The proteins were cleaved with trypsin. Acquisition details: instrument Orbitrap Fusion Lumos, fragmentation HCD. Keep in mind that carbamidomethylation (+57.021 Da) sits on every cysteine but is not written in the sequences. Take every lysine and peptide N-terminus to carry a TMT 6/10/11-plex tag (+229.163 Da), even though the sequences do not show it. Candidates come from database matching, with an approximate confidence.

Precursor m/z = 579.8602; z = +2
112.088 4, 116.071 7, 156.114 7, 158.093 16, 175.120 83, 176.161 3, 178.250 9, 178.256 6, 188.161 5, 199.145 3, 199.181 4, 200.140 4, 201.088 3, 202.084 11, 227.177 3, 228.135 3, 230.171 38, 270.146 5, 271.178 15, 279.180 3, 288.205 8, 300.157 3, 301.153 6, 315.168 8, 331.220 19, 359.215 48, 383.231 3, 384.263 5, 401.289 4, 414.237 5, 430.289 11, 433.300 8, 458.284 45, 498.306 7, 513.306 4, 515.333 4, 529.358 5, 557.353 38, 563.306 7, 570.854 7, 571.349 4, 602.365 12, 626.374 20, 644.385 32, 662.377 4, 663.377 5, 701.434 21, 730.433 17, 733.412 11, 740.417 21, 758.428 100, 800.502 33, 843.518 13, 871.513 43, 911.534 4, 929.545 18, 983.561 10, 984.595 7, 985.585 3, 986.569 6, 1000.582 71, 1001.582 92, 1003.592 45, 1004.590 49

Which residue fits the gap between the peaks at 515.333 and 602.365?
Delta = 87.032; match: serine (S) (residue mass 87.032).

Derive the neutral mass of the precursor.
Taking the proton mass 1.00728 off the m/z and then multiplying by 2 gives 1157.706 Da.

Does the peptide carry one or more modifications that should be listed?
No, there is none to report.

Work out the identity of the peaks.
y1 +R	175.120
y2 +L	288.205
y3 +L	401.289
y4 +N	515.333
y5 +S	602.365
y6 +V	701.434
y7 +V	800.502
b1 +E	359.215
b2 +V	458.284
b3 +V	557.353
b4 +S	644.385
b5 +N	758.428
b6 +L	871.513
b7 +L	984.595
y1-NH3	158.093
y2-NH3	271.178
y3-NH3	384.263
y4-NH3	498.306
b4-H2O	626.374
b5-H2O	740.417
a1	331.220
a2	430.289
a3	529.358
a5	730.433
a6	843.518
prec-H2O²⁺	570.854
prec-NH3²⁺	571.349
int. VV	199.145
int. LL-CO	199.181
int. NL-CO	200.140
int. SN	202.084
int. LL	227.177
int. NL	228.135
int. VSN	301.153
int. SNL	315.168
int. VSNL	414.237
Imm-R-NH3	112.088
whole tag	230.171

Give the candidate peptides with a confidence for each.
  EVVSNLLR	99%